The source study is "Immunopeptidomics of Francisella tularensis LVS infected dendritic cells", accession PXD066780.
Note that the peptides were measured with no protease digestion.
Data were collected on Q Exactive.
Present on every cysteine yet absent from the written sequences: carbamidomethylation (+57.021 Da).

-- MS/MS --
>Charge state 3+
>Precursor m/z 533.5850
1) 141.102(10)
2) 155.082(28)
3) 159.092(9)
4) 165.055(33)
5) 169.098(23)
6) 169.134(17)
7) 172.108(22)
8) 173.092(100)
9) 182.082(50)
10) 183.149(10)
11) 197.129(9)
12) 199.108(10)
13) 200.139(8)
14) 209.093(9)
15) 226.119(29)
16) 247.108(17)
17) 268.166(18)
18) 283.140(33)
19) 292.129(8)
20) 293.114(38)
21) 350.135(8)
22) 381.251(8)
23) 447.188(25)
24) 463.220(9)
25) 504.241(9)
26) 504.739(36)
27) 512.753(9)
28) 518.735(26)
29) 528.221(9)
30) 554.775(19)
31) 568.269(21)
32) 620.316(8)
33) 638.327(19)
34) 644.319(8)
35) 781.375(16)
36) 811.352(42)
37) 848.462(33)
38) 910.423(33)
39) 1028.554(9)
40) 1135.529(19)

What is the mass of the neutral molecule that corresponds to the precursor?
1597.733 Da. Working: subtract the proton mass 1.00728 from the m/z, then multiply by 3.

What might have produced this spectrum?
VPWNFHEPQPGQY (confidence 99%)

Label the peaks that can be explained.
159.09 imm(W), 169.13 a_2, 182.08 y_1, 197.13 b_2, 283.14 internal QPG, 292.13 y_2-H2O, 293.11 y_2-NH3, 350.14 y_3-NH3, 447.19 y_4-NH3, 504.24 b_8++, 528.22 internal NFHE, 568.27 b_9++, 644.32 b_5, 781.38 b_6, 811.35 internal PWNFHE, 910.42 b_7, 1135.53 b_9

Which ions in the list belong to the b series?
b2, b5, b6, b7, b8 and b9.

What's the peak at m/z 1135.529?
For m/z 1135.529, the assignment is b_9: the first 9 residues (VPWNFHEPQ), charge 1+.

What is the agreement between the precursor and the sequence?
The mass error is +1.1 ppm, as the calculated m/z is 533.5844.

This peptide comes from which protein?
Beta-galactosidase (Glb1, P23780, Mus musculus), residues 85 to 97; it is shared, with other genes numbering 2.